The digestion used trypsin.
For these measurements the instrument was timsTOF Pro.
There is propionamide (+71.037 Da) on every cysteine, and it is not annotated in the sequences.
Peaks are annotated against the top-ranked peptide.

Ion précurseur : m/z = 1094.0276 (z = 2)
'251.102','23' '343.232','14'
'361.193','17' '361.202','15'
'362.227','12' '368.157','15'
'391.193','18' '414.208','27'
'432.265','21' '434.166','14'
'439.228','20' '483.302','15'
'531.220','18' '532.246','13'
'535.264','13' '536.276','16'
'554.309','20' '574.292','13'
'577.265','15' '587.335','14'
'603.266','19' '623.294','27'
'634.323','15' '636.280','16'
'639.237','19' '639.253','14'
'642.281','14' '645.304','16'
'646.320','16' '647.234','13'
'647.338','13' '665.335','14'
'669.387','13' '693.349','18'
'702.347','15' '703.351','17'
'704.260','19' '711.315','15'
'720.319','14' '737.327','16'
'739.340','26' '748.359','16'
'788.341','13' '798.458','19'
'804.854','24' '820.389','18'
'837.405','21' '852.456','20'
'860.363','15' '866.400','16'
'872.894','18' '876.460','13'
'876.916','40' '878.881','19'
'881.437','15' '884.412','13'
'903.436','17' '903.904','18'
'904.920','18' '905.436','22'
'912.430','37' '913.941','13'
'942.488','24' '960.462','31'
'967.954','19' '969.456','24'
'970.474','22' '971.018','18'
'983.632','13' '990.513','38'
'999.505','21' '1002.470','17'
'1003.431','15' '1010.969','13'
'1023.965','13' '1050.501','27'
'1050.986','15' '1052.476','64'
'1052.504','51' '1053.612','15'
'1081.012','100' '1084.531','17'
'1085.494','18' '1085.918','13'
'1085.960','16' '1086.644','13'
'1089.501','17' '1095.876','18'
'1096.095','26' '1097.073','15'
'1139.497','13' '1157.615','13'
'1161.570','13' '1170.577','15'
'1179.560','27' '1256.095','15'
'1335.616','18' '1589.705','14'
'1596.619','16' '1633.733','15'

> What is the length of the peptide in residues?
18 residues.

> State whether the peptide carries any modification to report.
No, none to report.

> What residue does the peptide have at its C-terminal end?
R = arginine.

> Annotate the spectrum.
361.202: y2
623.294: y4
737.327: y5
1179.560: y9
876.916: y14++
912.430: y15++
1050.501: y17++
251.102: b2
536.276: b5
720.319: y5-NH3
1633.733: y13-H2O
903.436: y15-H2O++
903.904: y15-NH3++
960.462: y16-NH3++
646.320: b6-H2O
703.351: b7-H2O
1085.494: prec-NH3++

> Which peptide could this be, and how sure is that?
{"SYIATQGCLQNTVNDFWR": "almost certain, 99%"}

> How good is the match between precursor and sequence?
By calculation the m/z is 1094.0180, which means an error of +8.8 ppm.

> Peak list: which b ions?
b2 and b5.

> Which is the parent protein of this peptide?
Tyrosine-protein phosphatase non-receptor type 11 (PTPN11, Q06124), residues 326 to 343.